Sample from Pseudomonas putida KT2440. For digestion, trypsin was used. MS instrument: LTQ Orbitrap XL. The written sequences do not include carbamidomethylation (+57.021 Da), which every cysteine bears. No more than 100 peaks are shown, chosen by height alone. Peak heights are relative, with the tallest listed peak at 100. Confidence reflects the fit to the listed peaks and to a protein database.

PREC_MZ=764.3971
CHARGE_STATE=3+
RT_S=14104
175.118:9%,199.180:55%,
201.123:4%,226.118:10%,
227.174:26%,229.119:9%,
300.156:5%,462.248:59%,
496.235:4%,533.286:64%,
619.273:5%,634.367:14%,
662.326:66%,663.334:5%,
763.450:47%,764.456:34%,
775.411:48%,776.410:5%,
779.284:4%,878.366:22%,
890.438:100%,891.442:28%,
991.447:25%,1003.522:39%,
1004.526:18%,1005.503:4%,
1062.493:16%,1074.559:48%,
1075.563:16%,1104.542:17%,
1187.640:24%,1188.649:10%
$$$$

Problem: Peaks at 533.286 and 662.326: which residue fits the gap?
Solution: The observed gap, 129.040, agrees with the residue mass of glutamate (E), 129.043.

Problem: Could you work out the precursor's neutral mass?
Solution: Using (m/z − 1.00728) × 3, the mass is 2290.169 Da.

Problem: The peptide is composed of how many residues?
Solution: The peptide has 20 residues.

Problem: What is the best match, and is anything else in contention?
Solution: {"LLPYTEQCVLAIDLEAGVMR": "99%"}

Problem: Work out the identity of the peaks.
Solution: 175.118 = y1; 199.180 = a2; 201.123 = internal ID-CO; 227.174 = b2; 229.119 = internal ID; 300.156 = internal AID; 462.248 = y4; 533.286 = y5; 619.273 = internal PYTEQ; 662.326 = y6; 663.334 = y6 M+1; 775.411 = y7; 776.410 = y7 M+1; 890.438 = y8; 891.442 = y8 M+1; 1003.522 = y9; 1004.526 = y9 M+1; 1074.559 = y10; 1075.563 = y10 M+1; 1104.542 = b9; 1187.640 = y11; 1188.649 = y11 M+1

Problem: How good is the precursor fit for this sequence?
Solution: Error in ppm: -0.3 (calculated m/z 764.3973).

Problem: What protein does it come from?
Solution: Ribosome maturation factor RimM (rimM, Q88MV5), residues 152 to 171.

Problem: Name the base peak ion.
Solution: The peak at m/z 890.438 is assigned to y8, which represents the last 8 residues (DLEAGVMR), charge 1+.